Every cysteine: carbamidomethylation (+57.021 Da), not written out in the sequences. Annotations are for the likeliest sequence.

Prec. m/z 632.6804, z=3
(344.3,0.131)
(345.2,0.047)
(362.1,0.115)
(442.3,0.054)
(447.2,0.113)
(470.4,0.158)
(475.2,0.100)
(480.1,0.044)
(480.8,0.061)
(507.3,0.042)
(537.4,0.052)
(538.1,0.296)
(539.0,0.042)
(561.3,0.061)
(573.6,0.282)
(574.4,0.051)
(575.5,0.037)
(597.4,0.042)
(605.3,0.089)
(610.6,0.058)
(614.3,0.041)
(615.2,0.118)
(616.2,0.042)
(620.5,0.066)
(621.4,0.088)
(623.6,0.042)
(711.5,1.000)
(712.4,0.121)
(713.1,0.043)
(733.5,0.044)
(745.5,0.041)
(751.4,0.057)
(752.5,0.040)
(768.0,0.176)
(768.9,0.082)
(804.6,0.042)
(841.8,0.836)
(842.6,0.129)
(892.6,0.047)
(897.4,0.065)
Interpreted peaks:
745.5: y6
480.1: y8^2 +DV
538.1: y9^2 +N[Deamidated]
573.6: y10^2 +A
711.5: y12^2 +YL
768.0: y13^2 +L
841.8: y14^2 +F
362.1: b3 +LTF
475.2: b4 +L
751.4: b6 +YL
614.3: y5-18
615.2: y5-17
344.3: b3-18
733.5: b6-18
447.2: a4
616.2: y5-17 M+1
Candidate peptides:
1. LTFLYLAN[Deamidated]DVIQNSKR, 70%
2. LTFLYLANDVIQN[Deamidated]SKR, 10%
3. LTFLYLANDVIQ[Deamidated]NSKR, 5%
Measured neutral mass: 1895.019 Da

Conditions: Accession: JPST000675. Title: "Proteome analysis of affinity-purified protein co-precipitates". The sample derives from Homo sapiens. The sample: strain: HEK293T; material: nucleosome/chromatin fraction; extract: affinity purification. The digest was prepared with trypsin. MS2 resolution: low (0.5 m/z tolerance).